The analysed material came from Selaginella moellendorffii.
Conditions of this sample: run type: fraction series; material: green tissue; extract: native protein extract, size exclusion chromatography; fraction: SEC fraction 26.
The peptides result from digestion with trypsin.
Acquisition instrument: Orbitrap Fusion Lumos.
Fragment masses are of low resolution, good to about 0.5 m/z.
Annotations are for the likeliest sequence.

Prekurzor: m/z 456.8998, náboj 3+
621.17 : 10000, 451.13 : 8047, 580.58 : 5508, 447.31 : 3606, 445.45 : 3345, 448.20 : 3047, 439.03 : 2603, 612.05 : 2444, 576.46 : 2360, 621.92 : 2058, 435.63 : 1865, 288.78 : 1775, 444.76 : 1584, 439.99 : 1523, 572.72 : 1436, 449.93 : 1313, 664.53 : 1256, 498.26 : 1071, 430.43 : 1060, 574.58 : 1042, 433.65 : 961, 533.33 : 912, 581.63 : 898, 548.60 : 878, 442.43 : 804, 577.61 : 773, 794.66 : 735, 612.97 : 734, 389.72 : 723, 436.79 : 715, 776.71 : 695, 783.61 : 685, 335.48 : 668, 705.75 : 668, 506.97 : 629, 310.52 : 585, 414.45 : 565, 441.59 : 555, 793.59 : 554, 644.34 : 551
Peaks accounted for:
y5	576.46
y5(2+)	288.78
y10(2+)	572.72
y11(2+)	621.17
y11(3+)	414.45
b5	533.33
b6	664.53
b7	793.59
b9(2+)	498.26
b11(2+) or y11-18(2+)	612.05
p-18(3+)	451.13
y5 isotope	577.61
Rank 1: KPYGSMESDVKK - very strong
Modifications: none
Molecular formula: C59H97N15O20S
Explained intensity: 44%
Neutral mass: 1367.678 Da
Residues whose order the peaks leave open: Y3-S5, S8-D9, V10-K12